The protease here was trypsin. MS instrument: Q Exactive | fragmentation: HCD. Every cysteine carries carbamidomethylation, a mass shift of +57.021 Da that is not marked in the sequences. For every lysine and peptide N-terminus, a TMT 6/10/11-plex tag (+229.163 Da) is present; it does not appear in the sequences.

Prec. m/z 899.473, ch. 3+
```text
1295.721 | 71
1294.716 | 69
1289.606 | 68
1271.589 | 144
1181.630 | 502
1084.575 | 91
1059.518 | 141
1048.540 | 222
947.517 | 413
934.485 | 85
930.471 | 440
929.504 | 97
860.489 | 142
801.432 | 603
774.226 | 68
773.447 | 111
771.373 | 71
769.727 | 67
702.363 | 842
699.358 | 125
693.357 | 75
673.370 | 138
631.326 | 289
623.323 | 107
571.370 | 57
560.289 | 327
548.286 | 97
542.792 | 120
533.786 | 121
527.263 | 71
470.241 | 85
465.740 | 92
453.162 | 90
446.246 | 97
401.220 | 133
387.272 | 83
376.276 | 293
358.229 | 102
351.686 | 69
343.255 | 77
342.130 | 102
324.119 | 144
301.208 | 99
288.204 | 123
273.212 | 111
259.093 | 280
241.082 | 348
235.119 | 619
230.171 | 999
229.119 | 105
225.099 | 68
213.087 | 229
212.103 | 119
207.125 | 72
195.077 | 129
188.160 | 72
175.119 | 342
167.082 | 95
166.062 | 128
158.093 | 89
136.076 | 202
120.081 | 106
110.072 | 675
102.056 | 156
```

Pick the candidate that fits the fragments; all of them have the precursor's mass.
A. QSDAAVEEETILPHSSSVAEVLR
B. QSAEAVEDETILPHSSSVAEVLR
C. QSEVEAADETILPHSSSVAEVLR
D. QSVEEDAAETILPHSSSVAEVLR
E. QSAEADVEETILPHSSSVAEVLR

A fits best. Matched ions (b and y): 18 for A, 13 for B, 14 for C, 14 for D and 14 for E.

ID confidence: very strong
Assignments:
* 175.12 = y1
* 288.20 = y2
* 387.27 = y3
* 773.45 = y7
* 860.49 = y8
* 947.52 = y9
* 1084.58 = y10
* 542.79 = y10²⁺
* 1181.63 = y11
* 1294.72 = y12
* 358.23 = b1
* 560.29 = b3
* 631.33 = b4
* 702.36 = b5
* 801.43 = b6
* 930.47 = b7
* 1059.52 = b8
* 1289.61 = b10
* 158.09 = y1-NH3
* 929.50 = y9-H2O
* 533.79 = y10-H2O²⁺
* 1271.59 = b10-H2O
* 207.13 = internal-PH-CO
* 225.10 = internal-HS
* 229.12 = internal-VE
* 235.12 = internal-PH
* 241.08 = internal-EE-H2O
* 259.09 = internal-EE
* 102.06 = E immonium
* 110.07 = H immonium
* 230.17 = tag ion
* 1295.72 = y12 isotope